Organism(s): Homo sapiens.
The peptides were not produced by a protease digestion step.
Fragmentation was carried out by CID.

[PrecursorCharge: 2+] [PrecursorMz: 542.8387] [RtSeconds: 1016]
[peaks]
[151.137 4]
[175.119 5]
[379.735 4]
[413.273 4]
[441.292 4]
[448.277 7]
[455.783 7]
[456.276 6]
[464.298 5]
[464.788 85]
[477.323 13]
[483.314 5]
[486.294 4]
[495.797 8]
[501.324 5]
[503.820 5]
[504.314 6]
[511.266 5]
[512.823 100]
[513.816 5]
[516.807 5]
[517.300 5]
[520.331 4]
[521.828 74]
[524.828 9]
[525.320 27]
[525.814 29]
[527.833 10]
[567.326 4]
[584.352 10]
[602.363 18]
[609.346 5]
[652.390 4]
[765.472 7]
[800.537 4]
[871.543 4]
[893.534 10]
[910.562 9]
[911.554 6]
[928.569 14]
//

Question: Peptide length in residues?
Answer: Residues: 9.

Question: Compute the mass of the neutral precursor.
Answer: It comes to 1083.663 Da, via (m/z − 1.00728) × 2.

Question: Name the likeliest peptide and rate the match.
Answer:
* GRLRSVIQR, very likely

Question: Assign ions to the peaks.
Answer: 602.363 (y5), 584.352 (y5-H2O), 893.534 (b8-NH3), 910.562 (b8), 765.472 (b7-NH3), 455.783 (b8++), 483.314 (b4), 175.119 (y1), 379.735 (y6++), 652.390 (b6-NH3), 871.543 (y7)

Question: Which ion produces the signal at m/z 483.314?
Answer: m/z 483.314 is b4: the first 4 residues (GRLR), charge 1+.

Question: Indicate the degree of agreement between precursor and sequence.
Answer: theoretical_mz=542.8385; error=+0.3 ppm.

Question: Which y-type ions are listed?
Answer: y1, y5, y6 and y7.

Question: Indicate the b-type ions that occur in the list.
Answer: b4 and b8.